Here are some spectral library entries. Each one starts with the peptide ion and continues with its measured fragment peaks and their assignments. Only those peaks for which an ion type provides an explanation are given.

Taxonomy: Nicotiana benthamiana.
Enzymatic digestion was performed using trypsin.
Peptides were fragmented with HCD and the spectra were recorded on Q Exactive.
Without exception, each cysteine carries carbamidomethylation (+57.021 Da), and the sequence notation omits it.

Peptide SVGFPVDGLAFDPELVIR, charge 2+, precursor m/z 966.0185
```text
mz[159.11]=17 "a2"
mz[169.13]=23 "int PV-CO"
mz[175.12]=8 "y1"
mz[187.11]=26 "b2"
mz[197.13]=12 "int PV"
mz[244.13]=37 "b3"
mz[288.20]=5 "y2"
mz[312.15]=22 "int PVD"
mz[363.20]=22 "a4"
mz[369.18]=9 "int PVDG"
mz[387.27]=5 "y3"
mz[391.20]=6 "b4"
mz[482.26]=9 "int PVDGL"
mz[500.36]=5 "y4"
mz[553.30]=9 "int PVDGLA"
mz[726.45]=100 "y6"
mz[770.92]=27 "y14++"
mz[841.48]=19 "y7"
mz[844.46]=5 "y15++"
mz[988.54]=34 "y8"
mz[1059.58]=51 "y9"
mz[1172.67]=8 "y10"
mz[1229.69]=35 "y11"
mz[1344.71]=38 "y12"
mz[1443.78]=11 "y13"
mz[1540.83]=78 "y14"
```
Match confidence: 99%

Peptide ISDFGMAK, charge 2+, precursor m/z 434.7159
```text
mz[173.13]=32 "a2"
mz[183.11]=15 "b2-H2O"
mz[200.14]=15 "y2-H2O"
mz[201.12]=24 "b2"
mz[218.15]=25 "y2"
mz[320.12]=13 "int DFG"
mz[406.21]=13 "y4"
mz[407.16]=12 "int SDFG"
mz[553.28]=33 "y5"
mz[668.30]=36 "y6"
mz[755.34]=100 "y7"
```
Match confidence: 99%

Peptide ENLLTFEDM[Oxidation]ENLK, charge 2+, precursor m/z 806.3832
```text
mz[200.14]=5 "int NL-CO"
mz[215.14]=6 "int LT"
mz[216.10]=6 "a2"
mz[226.08]=30 "b2-H2O"
mz[228.13]=6 "int NL"
mz[244.09]=87 "b2"
mz[329.18]=8 "a3"
mz[339.16]=38 "b3-H2O"
mz[357.18]=64 "b3"
mz[374.24]=10 "y3"
mz[503.28]=7 "y4"
mz[553.30]=10 "b5-H2O"
mz[586.32]=6 "y5-CH4SO"
mz[650.32]=13 "y5"
mz[701.35]=8 "b6-NH3"
mz[765.34]=22 "y6"
mz[830.39]=15 "b7-NH3"
mz[894.38]=29 "y7"
mz[977.45]=29 "y8-CH4SO"
mz[1041.45]=49 "y8"
mz[1078.50]=52 "y9-CH4SO"
mz[1124.49]=9 "y9-H2O"
mz[1142.50]=100 "y9"
mz[1191.59]=17 "y10-CH4SO"
mz[1255.59]=31 "y10"
mz[1368.66]=6 "y11"
```
Match confidence: 99%